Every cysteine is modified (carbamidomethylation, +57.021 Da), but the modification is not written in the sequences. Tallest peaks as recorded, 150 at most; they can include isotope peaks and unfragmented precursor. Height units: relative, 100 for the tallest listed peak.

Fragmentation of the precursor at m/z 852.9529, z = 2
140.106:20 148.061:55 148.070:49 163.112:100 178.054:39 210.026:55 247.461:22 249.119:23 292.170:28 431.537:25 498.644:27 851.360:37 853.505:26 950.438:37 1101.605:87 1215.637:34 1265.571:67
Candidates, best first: {"TFQLNPITGDMQLVK": 0.60}
Precursor neutral mass: 1703.891 Da
Ion assignments:
249.119,b2
1101.605,y10
1215.637,y11

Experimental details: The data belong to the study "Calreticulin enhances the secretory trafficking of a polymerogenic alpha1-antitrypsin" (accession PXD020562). Organism(s): Homo sapiens. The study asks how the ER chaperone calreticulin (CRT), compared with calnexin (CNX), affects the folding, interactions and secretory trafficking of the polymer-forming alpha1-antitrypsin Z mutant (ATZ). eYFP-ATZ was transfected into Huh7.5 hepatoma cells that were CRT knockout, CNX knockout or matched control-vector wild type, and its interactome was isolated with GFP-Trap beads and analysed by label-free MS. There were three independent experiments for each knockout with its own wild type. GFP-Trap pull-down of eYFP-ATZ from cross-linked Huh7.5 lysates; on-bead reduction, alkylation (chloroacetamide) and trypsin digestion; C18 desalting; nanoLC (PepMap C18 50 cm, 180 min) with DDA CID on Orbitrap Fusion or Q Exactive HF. Sample conditions: strain: Huh7.5; material: hepatoma cells; treatment: transfected with eYFP-ATZ; extract: GFP-Trap pull-down of eYFP-ATZ. Digestion of the proteins employed trypsin. The method of fragmentation was HCD.